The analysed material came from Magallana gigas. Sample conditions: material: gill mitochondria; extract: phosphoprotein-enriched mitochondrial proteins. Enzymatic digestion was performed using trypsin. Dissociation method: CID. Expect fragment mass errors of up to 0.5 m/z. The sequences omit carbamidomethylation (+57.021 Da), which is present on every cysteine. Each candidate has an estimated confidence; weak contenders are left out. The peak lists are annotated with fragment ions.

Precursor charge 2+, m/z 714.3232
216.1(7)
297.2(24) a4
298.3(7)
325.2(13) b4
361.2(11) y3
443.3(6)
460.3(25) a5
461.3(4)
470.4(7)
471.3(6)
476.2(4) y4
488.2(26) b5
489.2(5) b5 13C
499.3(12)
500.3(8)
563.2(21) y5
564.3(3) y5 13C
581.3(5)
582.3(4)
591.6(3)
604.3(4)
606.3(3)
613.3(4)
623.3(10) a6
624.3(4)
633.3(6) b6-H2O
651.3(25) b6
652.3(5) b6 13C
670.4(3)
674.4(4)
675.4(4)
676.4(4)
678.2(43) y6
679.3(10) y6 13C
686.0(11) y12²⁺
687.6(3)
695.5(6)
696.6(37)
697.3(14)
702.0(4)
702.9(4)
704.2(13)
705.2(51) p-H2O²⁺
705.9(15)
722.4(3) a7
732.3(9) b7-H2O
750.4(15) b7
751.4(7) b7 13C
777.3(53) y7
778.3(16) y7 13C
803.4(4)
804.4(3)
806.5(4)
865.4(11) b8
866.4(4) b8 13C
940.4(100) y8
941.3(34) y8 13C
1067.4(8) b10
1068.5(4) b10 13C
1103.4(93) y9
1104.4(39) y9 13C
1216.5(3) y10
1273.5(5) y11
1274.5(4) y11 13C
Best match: GPGLYYVDSDGER (99%)
Modified residues: none | Precursor error: -3.2 ppm | Bonds covered: 10 of 12 | Residues the ladder does not order: G11-R13